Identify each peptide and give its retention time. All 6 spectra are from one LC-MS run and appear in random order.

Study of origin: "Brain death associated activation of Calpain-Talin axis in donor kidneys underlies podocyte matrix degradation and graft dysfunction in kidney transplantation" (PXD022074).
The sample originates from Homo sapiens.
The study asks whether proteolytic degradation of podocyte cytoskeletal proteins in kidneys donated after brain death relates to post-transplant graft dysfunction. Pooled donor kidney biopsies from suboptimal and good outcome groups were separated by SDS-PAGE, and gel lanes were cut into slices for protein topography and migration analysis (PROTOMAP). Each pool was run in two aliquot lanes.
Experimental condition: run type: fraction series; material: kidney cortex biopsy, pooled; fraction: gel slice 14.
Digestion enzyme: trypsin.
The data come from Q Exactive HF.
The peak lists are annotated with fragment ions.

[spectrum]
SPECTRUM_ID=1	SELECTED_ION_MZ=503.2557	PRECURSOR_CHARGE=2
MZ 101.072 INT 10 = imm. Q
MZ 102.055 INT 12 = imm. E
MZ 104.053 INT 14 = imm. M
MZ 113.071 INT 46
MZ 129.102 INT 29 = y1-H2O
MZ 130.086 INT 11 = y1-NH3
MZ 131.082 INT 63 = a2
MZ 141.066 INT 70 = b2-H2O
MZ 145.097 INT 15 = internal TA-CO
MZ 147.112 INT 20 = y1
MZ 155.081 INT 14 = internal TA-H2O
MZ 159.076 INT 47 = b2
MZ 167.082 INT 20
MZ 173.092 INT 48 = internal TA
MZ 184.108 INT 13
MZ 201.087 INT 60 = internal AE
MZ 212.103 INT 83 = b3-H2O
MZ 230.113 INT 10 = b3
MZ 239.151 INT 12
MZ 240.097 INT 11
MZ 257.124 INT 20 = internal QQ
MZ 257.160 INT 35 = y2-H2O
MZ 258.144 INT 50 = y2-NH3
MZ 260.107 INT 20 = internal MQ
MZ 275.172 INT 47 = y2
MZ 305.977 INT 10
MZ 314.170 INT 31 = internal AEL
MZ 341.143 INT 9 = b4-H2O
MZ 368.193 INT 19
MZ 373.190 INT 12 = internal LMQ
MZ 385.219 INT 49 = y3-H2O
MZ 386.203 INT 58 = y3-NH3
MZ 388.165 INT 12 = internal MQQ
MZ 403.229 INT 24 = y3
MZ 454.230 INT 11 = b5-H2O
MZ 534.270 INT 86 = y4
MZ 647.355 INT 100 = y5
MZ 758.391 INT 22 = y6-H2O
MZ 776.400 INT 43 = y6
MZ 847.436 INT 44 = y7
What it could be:
* GTAELMQQK (confidence 0.99)
tR = 27.9 min

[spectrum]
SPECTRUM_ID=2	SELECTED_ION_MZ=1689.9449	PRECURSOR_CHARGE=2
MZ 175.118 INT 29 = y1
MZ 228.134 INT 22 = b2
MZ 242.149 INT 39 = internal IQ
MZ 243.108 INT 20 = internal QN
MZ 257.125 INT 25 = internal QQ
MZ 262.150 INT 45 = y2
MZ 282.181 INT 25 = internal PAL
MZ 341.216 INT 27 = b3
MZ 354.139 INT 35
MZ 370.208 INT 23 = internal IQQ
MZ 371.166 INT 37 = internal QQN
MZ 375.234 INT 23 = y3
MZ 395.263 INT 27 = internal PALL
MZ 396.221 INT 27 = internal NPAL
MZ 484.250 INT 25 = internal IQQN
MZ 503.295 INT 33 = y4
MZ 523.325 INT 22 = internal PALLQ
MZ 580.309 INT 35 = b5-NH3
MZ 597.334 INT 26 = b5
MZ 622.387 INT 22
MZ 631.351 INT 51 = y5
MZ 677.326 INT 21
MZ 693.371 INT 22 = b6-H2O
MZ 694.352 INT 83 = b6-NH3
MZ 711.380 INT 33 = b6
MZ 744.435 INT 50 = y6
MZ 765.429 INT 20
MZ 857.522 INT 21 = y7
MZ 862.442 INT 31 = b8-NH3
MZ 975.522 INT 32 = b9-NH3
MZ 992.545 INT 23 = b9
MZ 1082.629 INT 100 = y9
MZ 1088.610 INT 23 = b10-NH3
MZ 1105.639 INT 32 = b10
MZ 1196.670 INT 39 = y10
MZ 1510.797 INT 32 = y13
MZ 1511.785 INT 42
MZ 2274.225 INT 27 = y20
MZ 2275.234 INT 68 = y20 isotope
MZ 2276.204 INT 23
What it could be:
* QVIQQNPALLPALLQQLGQENPQLLQQISR (confidence 0.99)
tR = 78.6 min

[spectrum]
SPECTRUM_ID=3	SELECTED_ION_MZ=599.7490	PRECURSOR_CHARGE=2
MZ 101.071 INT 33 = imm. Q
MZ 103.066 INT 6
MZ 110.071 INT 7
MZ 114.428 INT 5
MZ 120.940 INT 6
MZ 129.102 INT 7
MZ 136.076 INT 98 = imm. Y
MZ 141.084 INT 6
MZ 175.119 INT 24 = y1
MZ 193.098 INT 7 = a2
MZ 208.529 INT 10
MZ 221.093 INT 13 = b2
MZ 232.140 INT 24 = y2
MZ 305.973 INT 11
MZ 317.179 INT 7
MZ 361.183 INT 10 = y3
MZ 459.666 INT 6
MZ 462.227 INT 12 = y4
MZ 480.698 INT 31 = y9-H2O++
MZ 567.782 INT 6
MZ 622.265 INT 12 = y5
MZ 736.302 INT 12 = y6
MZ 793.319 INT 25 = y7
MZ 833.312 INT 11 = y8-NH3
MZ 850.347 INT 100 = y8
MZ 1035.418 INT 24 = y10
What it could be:
* YGQGGNC(+57.02)TEGR (confidence 0.99)
tR = 20.8 min

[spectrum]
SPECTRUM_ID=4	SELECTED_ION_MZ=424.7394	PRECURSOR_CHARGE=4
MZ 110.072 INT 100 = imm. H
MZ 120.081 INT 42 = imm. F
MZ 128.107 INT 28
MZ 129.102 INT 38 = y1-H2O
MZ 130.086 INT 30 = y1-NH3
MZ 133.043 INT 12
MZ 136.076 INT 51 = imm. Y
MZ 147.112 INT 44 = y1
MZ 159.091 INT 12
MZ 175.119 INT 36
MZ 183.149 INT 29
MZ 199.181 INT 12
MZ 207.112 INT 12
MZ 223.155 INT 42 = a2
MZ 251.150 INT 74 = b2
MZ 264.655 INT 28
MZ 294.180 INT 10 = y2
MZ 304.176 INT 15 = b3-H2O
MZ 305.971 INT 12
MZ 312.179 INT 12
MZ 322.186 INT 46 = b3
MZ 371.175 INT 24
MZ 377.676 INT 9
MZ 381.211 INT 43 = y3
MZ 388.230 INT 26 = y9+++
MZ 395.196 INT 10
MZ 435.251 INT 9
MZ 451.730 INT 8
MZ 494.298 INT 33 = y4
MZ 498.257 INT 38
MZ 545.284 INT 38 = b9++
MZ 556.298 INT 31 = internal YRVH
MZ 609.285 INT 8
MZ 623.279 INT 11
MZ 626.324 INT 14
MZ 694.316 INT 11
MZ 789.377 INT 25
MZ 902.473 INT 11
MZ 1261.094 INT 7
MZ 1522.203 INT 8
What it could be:
* HLAPDYRVHIISFK (confidence 0.99)
tR = 42.9 min

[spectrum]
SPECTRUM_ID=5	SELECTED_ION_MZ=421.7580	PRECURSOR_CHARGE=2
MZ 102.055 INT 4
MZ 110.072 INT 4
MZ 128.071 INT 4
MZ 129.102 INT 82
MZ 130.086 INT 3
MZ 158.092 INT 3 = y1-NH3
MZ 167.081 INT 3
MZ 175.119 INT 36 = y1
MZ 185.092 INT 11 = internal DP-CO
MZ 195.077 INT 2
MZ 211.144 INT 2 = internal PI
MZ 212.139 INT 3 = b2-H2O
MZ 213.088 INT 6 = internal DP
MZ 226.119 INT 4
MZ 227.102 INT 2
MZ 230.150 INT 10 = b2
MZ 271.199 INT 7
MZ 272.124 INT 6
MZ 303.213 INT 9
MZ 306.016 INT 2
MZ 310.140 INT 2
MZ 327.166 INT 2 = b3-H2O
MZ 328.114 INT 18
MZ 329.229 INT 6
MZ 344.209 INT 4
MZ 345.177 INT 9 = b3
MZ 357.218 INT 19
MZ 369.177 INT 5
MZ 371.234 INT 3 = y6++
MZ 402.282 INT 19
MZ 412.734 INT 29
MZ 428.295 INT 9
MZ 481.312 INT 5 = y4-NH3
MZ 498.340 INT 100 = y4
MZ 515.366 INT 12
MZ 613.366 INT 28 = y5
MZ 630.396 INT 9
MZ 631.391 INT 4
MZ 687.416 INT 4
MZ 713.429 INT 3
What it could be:
* TKDPIIR (confidence 0.98)
tR = 24.4 min

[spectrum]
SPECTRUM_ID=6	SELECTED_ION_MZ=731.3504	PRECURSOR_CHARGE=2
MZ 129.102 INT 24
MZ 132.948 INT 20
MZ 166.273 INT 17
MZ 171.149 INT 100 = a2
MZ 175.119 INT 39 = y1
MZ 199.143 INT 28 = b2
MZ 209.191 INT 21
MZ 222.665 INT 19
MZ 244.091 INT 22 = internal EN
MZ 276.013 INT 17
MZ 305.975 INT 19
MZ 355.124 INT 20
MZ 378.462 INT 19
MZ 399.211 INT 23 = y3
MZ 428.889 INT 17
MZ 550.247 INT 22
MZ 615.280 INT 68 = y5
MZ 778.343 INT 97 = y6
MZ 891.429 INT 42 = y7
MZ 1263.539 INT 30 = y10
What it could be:
* VVENEIYSESHR (confidence 0.99)
tR = 29.7 min